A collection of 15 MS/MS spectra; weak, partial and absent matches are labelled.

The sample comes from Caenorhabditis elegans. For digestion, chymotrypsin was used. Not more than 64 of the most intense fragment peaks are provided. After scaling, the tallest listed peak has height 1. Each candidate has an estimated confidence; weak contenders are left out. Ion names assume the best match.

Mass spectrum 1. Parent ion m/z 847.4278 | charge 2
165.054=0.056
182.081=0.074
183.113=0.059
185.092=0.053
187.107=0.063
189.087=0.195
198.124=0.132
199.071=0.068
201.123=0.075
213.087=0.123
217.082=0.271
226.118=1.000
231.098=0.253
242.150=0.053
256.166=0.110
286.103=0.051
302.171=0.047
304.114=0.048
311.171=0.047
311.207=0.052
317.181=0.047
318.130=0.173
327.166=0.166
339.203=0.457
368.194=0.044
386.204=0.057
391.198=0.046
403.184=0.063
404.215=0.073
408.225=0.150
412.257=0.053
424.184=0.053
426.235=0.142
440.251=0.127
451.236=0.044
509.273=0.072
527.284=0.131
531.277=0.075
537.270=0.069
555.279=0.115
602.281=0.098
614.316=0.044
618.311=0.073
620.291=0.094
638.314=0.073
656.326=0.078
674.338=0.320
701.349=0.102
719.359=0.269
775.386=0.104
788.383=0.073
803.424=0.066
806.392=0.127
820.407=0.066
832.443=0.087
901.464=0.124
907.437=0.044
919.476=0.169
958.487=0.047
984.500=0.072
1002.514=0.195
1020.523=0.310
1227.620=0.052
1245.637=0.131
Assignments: 674.338 = y6 | 775.386 = y7 +T | 189.087 = b2 +TS | 317.181 = b3 +K | 404.215 = b4 +S | 620.291 = b6 +SE | 719.359 = b7 +V | 806.392 = b8 +S | 919.476 = b9 +I | 1020.523 = b10 +T | 1245.637 = b12 +PQ | 231.098 = y2-H2O | 318.130 = y3-H2O | 656.326 = y6-H2O | 386.204 = b4-H2O | 602.281 = b6-H2O | 701.349 = b7-H2O | 788.383 = b8-H2O | 901.464 = b9-H2O | 451.236 = b9-H2O(2+) | 1002.514 = b10-H2O | 1227.620 = b12-H2O | 614.316 = b12-H2O(2+) | 183.113 = internal SI-H2O | 187.107 = internal VS | 198.124 = internal PQ-CO | 199.071 = internal SE-H2O | 201.123 = internal SI | 217.082 = internal SE | 226.118 = internal PQ | 242.150 = internal QI | 286.103 = internal SSE-H2O | 302.171 = internal SIT | 304.114 = internal SSE | 327.166 = internal TPQ | 339.203 = internal PQI | 403.184 = internal SSEV | 426.235 = internal PQIS | 440.251 = internal ITPQ | 555.279 = internal PQISE
Match: TSKSSEVSITPQISET
Posterior probability: 0.99
Formula: C70H120N18O30 | Calculated monoisotopic mass: 1692.8418 Da | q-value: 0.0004 | Stretches of unproven order: T1-S2, S5-E6, P11-Q12, I13-T16

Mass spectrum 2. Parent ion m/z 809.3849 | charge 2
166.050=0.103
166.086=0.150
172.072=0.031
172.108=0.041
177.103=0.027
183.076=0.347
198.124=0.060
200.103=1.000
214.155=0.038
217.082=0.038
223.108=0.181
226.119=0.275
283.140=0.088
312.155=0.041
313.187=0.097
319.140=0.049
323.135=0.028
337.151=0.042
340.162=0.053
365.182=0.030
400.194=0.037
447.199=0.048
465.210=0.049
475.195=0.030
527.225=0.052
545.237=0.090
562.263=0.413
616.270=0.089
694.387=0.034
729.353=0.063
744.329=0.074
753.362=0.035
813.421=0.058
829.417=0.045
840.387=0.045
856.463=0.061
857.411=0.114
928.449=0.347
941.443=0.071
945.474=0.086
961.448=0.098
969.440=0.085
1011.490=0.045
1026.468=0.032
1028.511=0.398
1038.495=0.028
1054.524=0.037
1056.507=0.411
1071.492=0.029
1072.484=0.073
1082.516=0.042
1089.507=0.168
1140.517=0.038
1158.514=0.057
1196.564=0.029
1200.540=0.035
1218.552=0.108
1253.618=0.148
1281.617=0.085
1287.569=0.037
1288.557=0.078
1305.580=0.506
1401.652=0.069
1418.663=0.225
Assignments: 166.086 = y1 +F | 223.108 = y2 +G | 337.151 = y4 +GG | 465.210 = y5 +Q | 562.263 = y6 +P | 961.448 = y9 +RDQ | 1089.507 = y10 +Q | 1218.552 = y11 +E | 1305.580 = y12 +S | 1418.663 = y13 +I | 200.103 = b2 +AQ | 313.187 = b3 +I | 813.421 = b7 | 928.449 = b8 +D | 1056.507 = b9 +Q | 1281.617 = b11 +PQ | 319.140 = y4-H2O | 545.237 = y6-NH3 | 1071.492 = y10-H2O | 1072.484 = y10-NH3 | 1200.540 = y11-H2O | 1287.569 = y12-H2O | 1288.557 = y12-NH3 | 1401.652 = y13-NH3 | 183.076 = b2-NH3 | 1038.495 = b9-H2O | 172.108 = a2 | 1028.511 = a9 | 1253.618 = a11 | 172.072 = internal GGG | 198.124 = internal QP-CO | 217.082 = internal SE | 226.119 = internal QP | 283.140 = internal PQG | 340.162 = internal PQGG | 400.194 = internal QRD
Match: AQISEQRDQPQGGGF
Posterior probability: 0.99
Formula: C67H104N22O25 | Calculated monoisotopic mass: 1616.7543 Da | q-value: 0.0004 | Stretches of unproven order: A1-Q2

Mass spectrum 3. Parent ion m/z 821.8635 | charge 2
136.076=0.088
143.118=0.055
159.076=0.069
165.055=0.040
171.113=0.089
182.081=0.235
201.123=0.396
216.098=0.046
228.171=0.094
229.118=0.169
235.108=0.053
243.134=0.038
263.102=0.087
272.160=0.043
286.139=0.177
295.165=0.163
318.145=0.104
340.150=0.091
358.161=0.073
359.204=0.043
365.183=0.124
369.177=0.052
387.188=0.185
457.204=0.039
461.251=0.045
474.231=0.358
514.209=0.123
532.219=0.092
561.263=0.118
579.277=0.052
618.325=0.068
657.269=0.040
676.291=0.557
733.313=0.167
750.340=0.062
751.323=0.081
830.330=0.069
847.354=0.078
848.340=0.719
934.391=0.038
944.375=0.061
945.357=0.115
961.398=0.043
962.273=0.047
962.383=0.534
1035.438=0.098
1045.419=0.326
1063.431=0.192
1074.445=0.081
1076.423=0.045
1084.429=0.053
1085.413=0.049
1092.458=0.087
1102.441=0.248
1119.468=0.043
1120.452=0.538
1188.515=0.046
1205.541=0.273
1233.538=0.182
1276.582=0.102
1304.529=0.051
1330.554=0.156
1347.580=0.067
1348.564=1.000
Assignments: 182.081 = y1 +Y | 295.165 = y2 +L | 359.204 = b3 +RTT | 474.231 = b4 +D | 561.263 = b5 +S | 676.291 = b6 +D | 733.313 = b7 +G | 848.340 = b8 +N(deam) | 962.383 = b9 +N | 1063.431 = b10 +T | 532.219 = b10(2+) | 1120.452 = b11 +G | 1233.538 = b12 +L | 1348.564 = b13 +D | 457.204 = b4-NH3 | 830.330 = b8-H2O | 944.375 = b9-H2O | 945.357 = b9-NH3 | 1045.419 = b10-H2O | 1102.441 = b11-H2O | 1330.554 = b13-H2O | 934.391 = a9 | 1035.438 = a10 | 1092.458 = a11 | 1205.541 = a12 | 143.118 = internal GL-CO | 159.076 = internal TG | 171.113 = internal GL | 201.123 = internal LD-CO | 216.098 = internal NT | 229.118 = internal LD | 272.160 = internal TGL | 286.139 = internal GLD | 387.188 = internal TGLD | 136.076 = immonium Y
Match: RTTDSDGN(deam)NTGLDLY
Posterior probability: 0.55
Other contenders: RTTDSDGNN(deam)TGLDLY (0.40)
Positional isomers that this scan does not fully resolve.

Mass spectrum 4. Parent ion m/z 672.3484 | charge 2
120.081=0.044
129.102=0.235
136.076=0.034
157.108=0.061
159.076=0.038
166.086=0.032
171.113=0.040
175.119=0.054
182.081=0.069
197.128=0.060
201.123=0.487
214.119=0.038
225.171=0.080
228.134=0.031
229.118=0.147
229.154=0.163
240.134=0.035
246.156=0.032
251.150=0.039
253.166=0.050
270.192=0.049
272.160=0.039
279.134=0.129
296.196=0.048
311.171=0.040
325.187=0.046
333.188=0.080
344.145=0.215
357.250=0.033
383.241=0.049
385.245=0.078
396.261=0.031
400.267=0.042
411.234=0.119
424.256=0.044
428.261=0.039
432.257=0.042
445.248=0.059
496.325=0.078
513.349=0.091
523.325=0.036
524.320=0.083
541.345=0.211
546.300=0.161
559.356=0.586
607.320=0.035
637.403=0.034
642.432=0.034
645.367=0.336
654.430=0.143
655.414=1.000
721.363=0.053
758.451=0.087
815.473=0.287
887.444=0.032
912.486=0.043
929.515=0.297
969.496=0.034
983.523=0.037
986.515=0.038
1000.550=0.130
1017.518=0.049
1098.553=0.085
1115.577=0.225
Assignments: 175.119 = y1 +R | 246.156 = y2 +A | 333.188 = y3 +S | 432.257 = y4 +V | 546.300 = y5 +N | 645.367 = y6 +V | 758.451 = y7 +I | 815.473 = y8 +G | 929.515 = y9 +N | 1000.550 = y10 +A | 1115.577 = y11 +D | 229.118 = b2 +DI | 344.145 = b3 +D | 157.108 = y1-H2O | 912.486 = y9-NH3 | 983.523 = y10-NH3 | 201.123 = a2
Match: DIDANGIVNVSAR
Posterior probability: 0.99
Formula: C55H94N18O21 | Calculated monoisotopic mass: 1342.6841 Da | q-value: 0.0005 | Stretches of unproven order: D1-I2

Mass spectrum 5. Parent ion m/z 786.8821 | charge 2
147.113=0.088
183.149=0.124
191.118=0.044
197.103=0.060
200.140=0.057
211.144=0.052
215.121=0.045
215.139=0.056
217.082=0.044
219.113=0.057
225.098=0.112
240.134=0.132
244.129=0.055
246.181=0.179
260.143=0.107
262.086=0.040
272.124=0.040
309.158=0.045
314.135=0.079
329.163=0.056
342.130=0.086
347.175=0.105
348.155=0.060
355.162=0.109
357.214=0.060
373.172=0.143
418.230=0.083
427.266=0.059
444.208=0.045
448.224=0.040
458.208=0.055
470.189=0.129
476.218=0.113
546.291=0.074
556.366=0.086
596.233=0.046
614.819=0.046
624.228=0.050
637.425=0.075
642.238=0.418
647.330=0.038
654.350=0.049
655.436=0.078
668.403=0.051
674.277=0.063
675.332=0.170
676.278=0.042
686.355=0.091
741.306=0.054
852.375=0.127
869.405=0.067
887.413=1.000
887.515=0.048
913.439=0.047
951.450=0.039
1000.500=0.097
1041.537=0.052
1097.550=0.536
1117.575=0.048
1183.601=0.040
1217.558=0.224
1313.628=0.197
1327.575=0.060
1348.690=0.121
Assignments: 147.113 = y1 +K | 246.181 = y2 +V | 418.230 = y4 +GD | 546.291 = y5 +Q | 675.332 = y6 +E | 887.413 = y8 +PD | 444.208 = y8(2+) | 1000.500 = y9 +I | 1097.550 = y10 +P | 1313.628 = y12 +SE | 260.143 = b2 +MK | 347.175 = b3 +S | 476.218 = b4 +E | 686.355 = b6 +PI | 1327.575 = b12 | 869.405 = y8-H2O | 329.163 = b3-H2O | 458.208 = b4-H2O | 448.224 = a4 | 183.149 = internal PI-CO | 211.144 = internal PI | 217.082 = internal SE | 272.124 = internal GDV | 314.135 = internal SEP | 342.130 = internal PDE | 470.189 = internal PDEQ | 642.238 = internal PDEQGD
Match: MKSEPIPDEQGDVK
Posterior probability: 0.99
Formula: C66H109N17O25S | Calculated monoisotopic mass: 1571.7501 Da | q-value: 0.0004 | Stretches of unproven order: M1-K2, P7-D8, G11-D12

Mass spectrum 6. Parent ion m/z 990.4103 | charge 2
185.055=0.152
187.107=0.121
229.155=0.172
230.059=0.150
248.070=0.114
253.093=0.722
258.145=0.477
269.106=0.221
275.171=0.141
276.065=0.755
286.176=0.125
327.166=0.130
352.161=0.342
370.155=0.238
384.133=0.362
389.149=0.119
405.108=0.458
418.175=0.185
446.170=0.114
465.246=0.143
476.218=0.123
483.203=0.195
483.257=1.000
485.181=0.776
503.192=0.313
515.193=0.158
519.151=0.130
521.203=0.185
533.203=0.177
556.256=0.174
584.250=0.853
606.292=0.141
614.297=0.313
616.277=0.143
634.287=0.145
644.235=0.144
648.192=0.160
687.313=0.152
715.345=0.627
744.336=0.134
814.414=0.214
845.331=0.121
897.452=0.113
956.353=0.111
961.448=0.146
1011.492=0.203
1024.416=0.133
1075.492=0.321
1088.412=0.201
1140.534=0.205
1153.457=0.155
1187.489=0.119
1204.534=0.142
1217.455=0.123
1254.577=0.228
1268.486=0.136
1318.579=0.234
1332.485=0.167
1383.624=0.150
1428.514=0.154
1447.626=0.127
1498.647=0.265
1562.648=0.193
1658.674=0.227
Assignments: 483.257 = y4 | 614.297 = y5 +M | 715.345 = y6 +T | 814.414 = y7 +V | 961.448 = y8 +M(ox) | 1075.492 = y9 +N | 1204.534 = y10 +E | 1318.579 = y11 +N | 1447.626 = y12 +E | 1562.648 = y13 +D | 258.145 = b3 +SGI | 418.175 = b4 +C(cam) | 533.203 = b5 +D | 465.246 = y4-H2O | 897.452 = y8-CH4SO | 1011.492 = y9-CH4SO | 1140.534 = y10-CH4SO | 1254.577 = y11-CH4SO | 1383.624 = y12-CH4SO | 1498.647 = y13-CH4SO | 1658.674 = y14-CH4SO | 515.193 = b5-H2O | 644.235 = b6-H2O | 352.161 = internal HDV | 370.155 = internal TMH | 384.133 = internal MHD | 389.149 = internal IC(cam)D | 405.108 = internal C(cam)DE | 446.170 = internal GIC(cam)D | 483.203 = internal MHDV | 485.181 = internal TMHD | 519.151 = internal C(cam)DEN
Match: SGIC(cam)DENENM(ox)VTMHDVL
Posterior probability: 0.99
Formula: C78H126N22O32S3 | Calculated monoisotopic mass: 1978.8071 Da | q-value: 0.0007 | Stretches of unproven order: S1-I3, H14-L17

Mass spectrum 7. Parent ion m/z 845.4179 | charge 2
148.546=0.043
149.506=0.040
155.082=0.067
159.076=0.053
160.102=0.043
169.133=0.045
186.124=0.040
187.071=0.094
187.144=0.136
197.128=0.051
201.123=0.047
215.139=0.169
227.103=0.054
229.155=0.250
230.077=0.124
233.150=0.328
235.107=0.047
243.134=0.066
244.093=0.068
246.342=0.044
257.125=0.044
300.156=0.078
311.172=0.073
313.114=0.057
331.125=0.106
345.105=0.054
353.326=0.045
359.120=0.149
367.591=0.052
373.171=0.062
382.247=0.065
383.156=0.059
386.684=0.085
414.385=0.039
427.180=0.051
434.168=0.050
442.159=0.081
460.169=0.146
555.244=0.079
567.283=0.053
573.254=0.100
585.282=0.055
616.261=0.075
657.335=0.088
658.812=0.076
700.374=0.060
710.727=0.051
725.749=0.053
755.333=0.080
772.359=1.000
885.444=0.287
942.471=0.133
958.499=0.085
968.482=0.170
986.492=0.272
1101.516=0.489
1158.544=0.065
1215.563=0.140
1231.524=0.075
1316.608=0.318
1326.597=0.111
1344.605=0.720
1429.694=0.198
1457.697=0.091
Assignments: 233.150 = y2 +TL | 201.123 = b2 +LS | 657.335 = b6 | 772.359 = b7 +D | 885.444 = b8 +I | 986.492 = b9 +T | 1101.516 = b10 +N(deam) | 1158.544 = b11 +G | 1215.563 = b12 +G | 1344.605 = b13 +E | 1457.697 = b14 +I | 215.139 = y2-H2O | 755.333 = b7-NH3 | 968.482 = b9-H2O | 1326.597 = b13-H2O | 958.499 = a9 | 1316.608 = a13 | 1429.694 = a14 | 159.076 = internal DA-CO | 187.071 = internal DA | 230.077 = internal ND | 243.134 = internal EI | 244.093 = internal GGE | 300.156 = internal GEI | 331.125 = internal TN(deam)GG | 359.120 = internal N(deam)GGE
Match: LSRDANDITN(deam)GGEITL
Posterior probability: 0.99
Formula: C69H116N20O29 | Calculated monoisotopic mass: 1688.8217 Da | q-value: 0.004 | Stretches of unproven order: L1-S2, R3-N6, T15-L16

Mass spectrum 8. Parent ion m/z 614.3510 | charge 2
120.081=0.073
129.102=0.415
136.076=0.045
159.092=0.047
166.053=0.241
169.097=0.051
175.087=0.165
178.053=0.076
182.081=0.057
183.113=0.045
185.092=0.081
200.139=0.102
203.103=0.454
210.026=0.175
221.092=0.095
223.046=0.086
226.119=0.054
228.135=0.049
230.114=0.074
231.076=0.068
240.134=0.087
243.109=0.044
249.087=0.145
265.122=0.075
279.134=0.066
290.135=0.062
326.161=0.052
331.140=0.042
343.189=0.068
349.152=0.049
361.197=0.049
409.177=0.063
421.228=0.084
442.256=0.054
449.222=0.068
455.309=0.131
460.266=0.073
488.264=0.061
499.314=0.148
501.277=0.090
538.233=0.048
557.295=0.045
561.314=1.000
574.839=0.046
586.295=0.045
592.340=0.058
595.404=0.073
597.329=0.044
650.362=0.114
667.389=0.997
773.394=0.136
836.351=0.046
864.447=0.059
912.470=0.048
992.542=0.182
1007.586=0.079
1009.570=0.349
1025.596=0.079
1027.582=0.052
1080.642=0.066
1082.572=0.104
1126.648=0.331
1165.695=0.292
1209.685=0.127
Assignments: 561.314 = y4 | 773.394 = y6 +PD | 200.139 = b2 +KA | 455.309 = b4 +VR | 667.389 = b6 +PD | 1009.570 = b8 +WR | 912.470 = y7-NH3 | 1082.572 = y9-NH3 | 183.113 = b2-NH3 | 650.362 = b6-NH3 | 992.542 = b8-NH3 | 442.256 = internal WRV | 159.092 = immonium W
Match: KAVRPDWRVT
Posterior probability: 0.90
Formula: C55H90N18O14 | Calculated monoisotopic mass: 1226.6884 Da | Stretches of unproven order: K1-A2, V3-R4, P5-D6, W7-R8, V9-T10

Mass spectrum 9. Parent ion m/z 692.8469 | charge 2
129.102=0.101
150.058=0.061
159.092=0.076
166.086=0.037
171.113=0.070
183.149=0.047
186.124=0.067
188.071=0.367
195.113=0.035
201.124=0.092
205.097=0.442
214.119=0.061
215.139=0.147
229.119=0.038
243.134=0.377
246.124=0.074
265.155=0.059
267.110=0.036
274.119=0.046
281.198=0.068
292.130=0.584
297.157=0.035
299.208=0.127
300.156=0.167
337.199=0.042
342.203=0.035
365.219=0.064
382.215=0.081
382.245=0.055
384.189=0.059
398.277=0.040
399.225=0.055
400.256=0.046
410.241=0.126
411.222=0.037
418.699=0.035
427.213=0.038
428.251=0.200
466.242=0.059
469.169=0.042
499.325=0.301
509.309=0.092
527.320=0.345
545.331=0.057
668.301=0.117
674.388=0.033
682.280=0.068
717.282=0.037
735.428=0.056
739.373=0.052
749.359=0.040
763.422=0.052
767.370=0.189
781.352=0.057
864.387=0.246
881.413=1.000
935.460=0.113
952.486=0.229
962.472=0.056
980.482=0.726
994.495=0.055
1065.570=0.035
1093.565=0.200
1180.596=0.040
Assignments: 205.097 = y1 +W | 292.130 = y2 +S | 337.199 = b3 +KAH | 466.242 = b4 +E | 668.301 = b6 +SD | 767.370 = b7 +V | 384.189 = b7(2+) | 881.413 = b8 +N | 980.482 = b9 +V | 1093.565 = b10 +I | 1180.596 = b11 +S | 274.119 = y2-H2O | 749.359 = b7-H2O | 864.387 = b8-NH3 | 962.472 = b9-H2O | 739.373 = a7 | 952.486 = a9 | 1065.570 = a10 | 186.124 = internal VN-CO | 201.124 = internal IS | 214.119 = internal VN | 267.110 = internal HE | 469.169 = internal HESD | 159.092 = immonium W
Match: KAHESDVNVISW
Posterior probability: 0.99
Formula: C61H93N17O20 | Calculated monoisotopic mass: 1383.6783 Da | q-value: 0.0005 | Stretches of unproven order: K1-H3, S5-D6

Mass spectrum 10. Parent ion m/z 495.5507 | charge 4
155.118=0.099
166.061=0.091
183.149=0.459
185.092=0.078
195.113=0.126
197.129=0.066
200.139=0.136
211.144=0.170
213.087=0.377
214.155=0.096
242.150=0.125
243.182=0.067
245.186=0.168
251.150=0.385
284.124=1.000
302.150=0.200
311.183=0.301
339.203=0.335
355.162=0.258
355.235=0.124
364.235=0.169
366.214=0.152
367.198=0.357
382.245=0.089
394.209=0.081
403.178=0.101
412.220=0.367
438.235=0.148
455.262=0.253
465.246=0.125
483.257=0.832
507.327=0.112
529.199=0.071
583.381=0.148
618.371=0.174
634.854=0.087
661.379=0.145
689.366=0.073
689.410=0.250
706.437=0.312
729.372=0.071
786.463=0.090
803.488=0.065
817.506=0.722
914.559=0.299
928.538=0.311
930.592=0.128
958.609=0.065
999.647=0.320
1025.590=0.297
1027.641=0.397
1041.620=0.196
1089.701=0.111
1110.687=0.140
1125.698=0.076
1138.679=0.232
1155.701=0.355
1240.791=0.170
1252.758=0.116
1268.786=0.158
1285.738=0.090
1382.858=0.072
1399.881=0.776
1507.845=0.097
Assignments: 245.186 = y2 +LL | 583.381 = y5 +PIQ | 1089.701 = y10 | 1399.881 = y13 +PGR | 200.139 = b2 +KA | 412.220 = b4 +PD | 483.257 = b5 +A | 634.854 = b13(2+) | 355.235 = y3-H2O | 1382.858 = y13-NH3 | 394.209 = b4-H2O | 465.246 = b5-H2O | 455.262 = a5 | 284.124 = internal APD | 311.183 = internal PGR | 339.203 = internal PIQ | 355.162 = internal APDA | 507.327 = internal PPLAK | 618.371 = internal PGRPPL
Match: KAPDAPPGRPPLAKPIQLL
Posterior probability: 0.90
Formula: C92H155N25O23 | Calculated monoisotopic mass: 1978.1728 Da | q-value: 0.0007 | Stretches of unproven order: K1-A2, P3-D4, P7-R9, P10-A13, P15-Q17

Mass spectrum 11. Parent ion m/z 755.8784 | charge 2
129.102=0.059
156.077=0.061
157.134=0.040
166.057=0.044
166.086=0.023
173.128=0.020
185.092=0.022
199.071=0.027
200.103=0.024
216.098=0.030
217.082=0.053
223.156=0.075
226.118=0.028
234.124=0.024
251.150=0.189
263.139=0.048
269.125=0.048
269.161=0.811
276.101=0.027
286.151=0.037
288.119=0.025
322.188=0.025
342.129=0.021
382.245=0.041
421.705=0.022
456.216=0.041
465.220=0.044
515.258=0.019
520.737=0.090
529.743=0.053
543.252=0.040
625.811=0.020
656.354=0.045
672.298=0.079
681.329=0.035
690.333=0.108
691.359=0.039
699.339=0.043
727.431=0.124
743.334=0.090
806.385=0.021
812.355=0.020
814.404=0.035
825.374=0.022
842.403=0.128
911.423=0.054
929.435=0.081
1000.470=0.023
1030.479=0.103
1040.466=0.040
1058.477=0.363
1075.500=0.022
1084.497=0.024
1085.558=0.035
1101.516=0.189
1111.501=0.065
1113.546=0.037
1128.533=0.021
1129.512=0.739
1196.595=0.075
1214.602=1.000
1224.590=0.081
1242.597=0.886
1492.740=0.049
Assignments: 269.161 = y2 +HL | 382.245 = y3 +I | 691.359 = y12(2+) | 286.151 = b2 +ER | 543.252 = b4 +QE | 672.298 = b5 +E | 743.334 = b6 +A | 842.403 = b7 +V | 421.705 = b7(2+) | 929.435 = b8 +S | 465.220 = b8(2+) | 1058.477 = b9 +E | 529.743 = b9(2+) | 1129.512 = b10 +A | 1242.597 = b11 +I | 690.333 = b12(2+) +H | 251.150 = y2-H2O | 269.125 = b2-NH3 | 825.374 = b7-NH3 | 911.423 = b8-H2O | 456.216 = b8-H2O(2+) | 1040.466 = b9-H2O | 520.737 = b9-H2O(2+) | 1111.501 = b10-H2O | 1224.590 = b11-H2O | 681.329 = b12-H2O(2+) | 515.258 = a4 | 814.404 = a7 | 1030.479 = a9 | 1101.516 = a10 | 1214.602 = a11 | 199.071 = internal SE-H2O | 217.082 = internal SE | 288.119 = internal SEA | 322.188 = internal AIH
Match: ERQEEAVSEAIHL
Posterior probability: 0.99
Formula: C63H103N19O24 | Calculated monoisotopic mass: 1509.7423 Da | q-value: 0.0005 | Stretches of unproven order: Q3-E4

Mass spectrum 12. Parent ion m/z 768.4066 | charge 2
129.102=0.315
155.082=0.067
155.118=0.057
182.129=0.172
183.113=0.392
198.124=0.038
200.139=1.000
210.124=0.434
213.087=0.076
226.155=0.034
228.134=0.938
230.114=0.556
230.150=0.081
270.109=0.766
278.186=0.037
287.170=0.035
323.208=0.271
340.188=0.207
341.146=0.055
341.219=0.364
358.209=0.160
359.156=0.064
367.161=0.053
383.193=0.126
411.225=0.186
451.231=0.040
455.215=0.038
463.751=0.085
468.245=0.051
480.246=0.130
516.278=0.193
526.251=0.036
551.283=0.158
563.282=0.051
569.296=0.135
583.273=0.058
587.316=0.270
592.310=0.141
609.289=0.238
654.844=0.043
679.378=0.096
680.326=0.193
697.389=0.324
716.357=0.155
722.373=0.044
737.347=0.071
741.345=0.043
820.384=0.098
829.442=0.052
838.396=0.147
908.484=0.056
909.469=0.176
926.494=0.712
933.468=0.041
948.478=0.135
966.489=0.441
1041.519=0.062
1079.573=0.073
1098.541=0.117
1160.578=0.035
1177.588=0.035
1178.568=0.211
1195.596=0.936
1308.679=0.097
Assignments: 230.114 = y2 +PN | 358.209 = y3 +K | 516.278 = y5 +GT | 587.316 = y6 +A | 716.357 = y7 +E | 829.442 = y8 +L | 926.494 = y9 +P | 463.751 = y9(2+) | 1041.519 = y10 +D | 1098.541 = y11 +G | 1195.596 = y12 +P | 1308.679 = y13 +L | 654.844 = y13(2+) | 228.134 = b2 +QV | 341.219 = b3 +L | 213.087 = y2-NH3 | 908.484 = y9-H2O | 909.469 = y9-NH3 | 1177.588 = y12-H2O | 1178.568 = y12-NH3 | 210.124 = b2-H2O | 323.208 = b3-H2O | 592.310 = b6-H2O | 200.139 = a2 | 155.082 = internal PG | 226.155 = internal KP | 230.150 = internal TK | 270.109 = internal PGD | 287.170 = internal GTK | 340.188 = internal PLE | 359.156 = internal EAGT | 367.161 = internal PGDP | 383.193 = internal LPGD | 411.225 = internal PLEA | 455.215 = internal DPLE | 468.245 = internal PLEAG | 480.246 = internal PGDPL | 569.296 = internal PLEAGT | 609.289 = internal PGDPLE
Match: QVLPGDPLEAGTKPN
Posterior probability: 0.99
Formula: C67H110N18O23 | Calculated monoisotopic mass: 1534.7991 Da | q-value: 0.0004 | Stretches of unproven order: Q1-V2, G11-T12, P14-N15

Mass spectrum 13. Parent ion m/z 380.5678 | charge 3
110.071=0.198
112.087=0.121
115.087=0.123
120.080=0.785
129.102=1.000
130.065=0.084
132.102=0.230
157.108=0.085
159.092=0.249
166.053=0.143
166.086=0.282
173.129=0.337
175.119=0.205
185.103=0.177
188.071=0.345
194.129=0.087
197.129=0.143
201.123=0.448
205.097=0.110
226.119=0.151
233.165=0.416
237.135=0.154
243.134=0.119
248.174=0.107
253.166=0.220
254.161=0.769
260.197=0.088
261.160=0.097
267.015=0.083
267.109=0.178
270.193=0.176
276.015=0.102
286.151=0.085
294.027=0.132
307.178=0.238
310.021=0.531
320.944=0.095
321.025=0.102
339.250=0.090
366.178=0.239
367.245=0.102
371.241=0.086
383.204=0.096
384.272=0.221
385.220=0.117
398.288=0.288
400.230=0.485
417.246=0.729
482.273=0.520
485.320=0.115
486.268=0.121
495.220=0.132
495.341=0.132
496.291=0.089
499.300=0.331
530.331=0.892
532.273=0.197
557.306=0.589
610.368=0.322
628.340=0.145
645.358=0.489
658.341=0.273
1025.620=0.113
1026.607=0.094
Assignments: 132.102 = y1 +L | 417.246 = y3 +RE | 530.331 = y4 +I | 645.358 = y5 +D | 254.161 = b2 +PR | 367.245 = b3 +L | 495.341 = b4 +K | 248.174 = b4(2+) | 610.368 = b5 +D | 243.134 = y2-H2O | 1025.620 = y8-NH3 | 237.135 = b2-NH3 | 175.119 = b3-H2O(2+) | 496.291 = b8-NH3(2+) | 339.250 = a3 | 385.220 = internal DIR | 398.288 = internal RLK | 112.087 = immonium R-NH3
Match: PRLKDIREL
Posterior probability: 0.99
Formula: C50H90N16O14 | Calculated monoisotopic mass: 1138.6822 Da | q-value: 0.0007 | Stretches of unproven order: P1-R2, R7-E8

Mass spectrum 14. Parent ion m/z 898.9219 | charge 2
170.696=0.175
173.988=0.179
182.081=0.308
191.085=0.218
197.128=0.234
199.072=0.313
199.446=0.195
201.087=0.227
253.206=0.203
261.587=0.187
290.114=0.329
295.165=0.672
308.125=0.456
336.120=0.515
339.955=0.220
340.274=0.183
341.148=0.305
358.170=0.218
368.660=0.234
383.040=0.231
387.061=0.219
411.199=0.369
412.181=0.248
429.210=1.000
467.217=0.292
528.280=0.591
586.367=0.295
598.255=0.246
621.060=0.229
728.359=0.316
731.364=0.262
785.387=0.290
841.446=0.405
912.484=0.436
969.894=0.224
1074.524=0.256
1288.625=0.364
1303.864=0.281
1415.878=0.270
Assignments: 295.165 = y2 +YL | 467.217 = y4 +N(deam)G | 598.255 = y5 +M | 358.170 = b3 +DNK | 429.210 = b4 +A | 528.280 = b5 +V | 728.359 = b7 +AE | 841.446 = b8 +I | 912.484 = b9 +A | 341.148 = b3-NH3 | 411.199 = b4-H2O | 412.181 = b4-NH3 | 201.087 = internal AE | 336.120 = internal N(deam)GY
Match: DNKAVAEIAAESMN(deam)GYL
Posterior probability: 0.90
Formula: C76H121N19O29S | Calculated monoisotopic mass: 1795.8298 Da | Stretches of unproven order: D1-K3, A6-E7, A10-S12, N14-G15, Y16-L17

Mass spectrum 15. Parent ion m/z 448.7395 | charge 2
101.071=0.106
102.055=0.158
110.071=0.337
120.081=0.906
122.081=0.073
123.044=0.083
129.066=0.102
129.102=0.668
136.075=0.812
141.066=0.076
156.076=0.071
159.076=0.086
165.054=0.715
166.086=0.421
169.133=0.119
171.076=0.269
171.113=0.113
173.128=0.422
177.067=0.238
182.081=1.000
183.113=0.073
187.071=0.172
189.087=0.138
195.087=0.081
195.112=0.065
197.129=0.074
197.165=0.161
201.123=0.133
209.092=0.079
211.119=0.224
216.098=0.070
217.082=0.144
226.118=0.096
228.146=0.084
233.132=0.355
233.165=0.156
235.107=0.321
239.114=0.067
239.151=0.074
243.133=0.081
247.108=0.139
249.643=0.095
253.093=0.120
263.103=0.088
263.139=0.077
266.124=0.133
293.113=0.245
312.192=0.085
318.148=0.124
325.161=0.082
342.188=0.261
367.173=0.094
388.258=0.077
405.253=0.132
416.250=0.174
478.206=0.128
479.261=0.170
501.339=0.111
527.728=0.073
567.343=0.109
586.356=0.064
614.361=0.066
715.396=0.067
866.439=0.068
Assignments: 182.081 = y1 +Y | 416.250 = b4 | 586.356 = b6 +LG | 715.396 = b7 +E | 293.113 = y2-H2O | 388.258 = a4 | 102.055 = immonium E | 136.075 = immonium Y
Match: KSSILGEY
Posterior probability: 0.40
Other contenders: KKLSEEY (0.25)
More than one peptide fits the precursor and some of the fragments.